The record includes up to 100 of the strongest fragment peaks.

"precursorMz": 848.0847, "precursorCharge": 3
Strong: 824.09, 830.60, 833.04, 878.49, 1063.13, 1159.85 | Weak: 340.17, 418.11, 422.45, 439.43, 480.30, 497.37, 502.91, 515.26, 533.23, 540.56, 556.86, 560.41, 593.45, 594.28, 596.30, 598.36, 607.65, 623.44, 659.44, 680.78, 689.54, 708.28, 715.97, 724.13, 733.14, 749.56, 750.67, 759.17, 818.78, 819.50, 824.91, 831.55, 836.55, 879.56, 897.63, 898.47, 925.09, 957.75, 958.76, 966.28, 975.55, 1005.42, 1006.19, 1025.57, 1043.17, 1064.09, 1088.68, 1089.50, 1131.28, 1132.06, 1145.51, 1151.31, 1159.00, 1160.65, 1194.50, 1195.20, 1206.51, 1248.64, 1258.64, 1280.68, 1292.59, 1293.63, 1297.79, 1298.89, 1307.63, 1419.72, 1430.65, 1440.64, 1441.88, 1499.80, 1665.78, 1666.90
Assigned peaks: no assignments
Ranked matches: unidentified
Precursor neutral mass: 2541.232 Da

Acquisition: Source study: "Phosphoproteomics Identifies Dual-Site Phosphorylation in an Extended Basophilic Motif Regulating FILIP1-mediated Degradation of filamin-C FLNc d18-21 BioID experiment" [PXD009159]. The sample material stems from Mus musculus. Experimental condition: strain: C2; material: myotubes; treatment: electrical pulse stimulation 4 h; time: differentiation day 4; extract: streptavidin pull-down of biotinylated proteins; mixed conditions: BirA* control, BirA*-FLNc d18-21 with biotin, BirA*-FLNc d18-21 without biotin. The protein sample was treated with trypsin for digestion. Note that the instrument was LTQ Orbitrap Elite. Expect fragment mass errors of up to 0.5 m/z.